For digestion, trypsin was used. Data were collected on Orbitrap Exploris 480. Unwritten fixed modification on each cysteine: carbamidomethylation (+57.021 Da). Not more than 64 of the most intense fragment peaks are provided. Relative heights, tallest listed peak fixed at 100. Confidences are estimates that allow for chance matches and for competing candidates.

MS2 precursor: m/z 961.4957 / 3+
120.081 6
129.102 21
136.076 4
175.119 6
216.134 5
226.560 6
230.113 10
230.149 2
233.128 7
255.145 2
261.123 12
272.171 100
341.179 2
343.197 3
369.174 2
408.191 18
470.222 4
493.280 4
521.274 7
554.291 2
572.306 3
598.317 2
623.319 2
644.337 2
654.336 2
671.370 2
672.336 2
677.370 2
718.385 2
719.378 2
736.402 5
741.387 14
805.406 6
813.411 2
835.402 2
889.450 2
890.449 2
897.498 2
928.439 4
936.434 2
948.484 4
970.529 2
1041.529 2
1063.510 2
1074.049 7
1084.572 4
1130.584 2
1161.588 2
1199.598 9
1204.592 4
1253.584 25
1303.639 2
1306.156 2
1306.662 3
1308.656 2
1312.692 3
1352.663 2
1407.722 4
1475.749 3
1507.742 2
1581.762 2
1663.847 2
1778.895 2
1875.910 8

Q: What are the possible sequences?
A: SKPYFLPDGVGFVYLN[Deamidated]NTKPGLSDPR
Match confidence: 95%
Lower-ranked matches: nothing close

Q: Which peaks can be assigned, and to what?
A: 175.12: y1 +R, 272.17: y2 +P, 644.34: y6, 741.39: y7 +P, 970.53: y9 +TK, 1084.57: y10 +N, 1199.60: y11 +N[Deamidated], 1312.69: y12 +L, 1475.75: y13 +Y, 1778.90: y16 +GFV, 1074.05: y20(2+), 1130.58: y21(2+) +L, 216.13: b2 +SK, 623.32: b5 +PYF, 736.40: b6 +L, 948.48: b8 +PD, 1161.59: b11 +GVG, 1308.66: b12 +F, 1407.72: b13 +V, 1306.16: b24(2+), 255.15: y2-NH3, 230.11: b4-NH3(2+), 718.39: b6-H2O, 719.38: b6-NH3, 230.15: int. TK, 233.13: int. PY-CO, 261.12: int. PY, 369.17: int. PDGV, 408.19: int. PYF, 470.22: int. PGLSD, 521.27: int. PYFL, 120.08: F immonium, 136.08: Y immonium, 1306.66: b24(2+) 13C

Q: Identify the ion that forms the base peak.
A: mz=272.171; ion=y2; description=the last 2 residues (PR), charge 1+